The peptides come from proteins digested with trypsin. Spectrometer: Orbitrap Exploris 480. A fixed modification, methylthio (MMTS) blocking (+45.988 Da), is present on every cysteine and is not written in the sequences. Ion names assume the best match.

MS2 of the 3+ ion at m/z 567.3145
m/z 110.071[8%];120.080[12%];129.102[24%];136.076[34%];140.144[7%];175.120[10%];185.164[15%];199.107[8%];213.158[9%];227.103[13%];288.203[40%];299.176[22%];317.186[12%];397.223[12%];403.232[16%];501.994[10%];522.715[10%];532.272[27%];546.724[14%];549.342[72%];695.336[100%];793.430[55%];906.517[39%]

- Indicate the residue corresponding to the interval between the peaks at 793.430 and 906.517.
  That is a gap of 113.087, so it matches leucine or isoleucine (L/I) (residue mass 113.084).

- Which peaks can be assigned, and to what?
  y1 +R 175.12, y2 +L 288.20, y3 +D 403.23, y4 +E 532.27, y5 +Y 695.34, b2 +VL 213.16, b7 793.43, b7 2+ 397.22, b8 +L 906.52, b5-H2O 549.34, a2 185.16, PE-CO internal 199.11, PE internal 227.10, imm Y 136.08

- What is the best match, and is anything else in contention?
  - VLKPEPELVYEDLR	confident

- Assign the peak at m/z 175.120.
  The ion at m/z 175.120 is y1, corresponding to the last residue (R), charge 1+.

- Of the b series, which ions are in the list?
  b2, b7 and b8.

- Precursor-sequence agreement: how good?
  Taking 567.3137 as the calculated m/z, the error equals +1.4 ppm.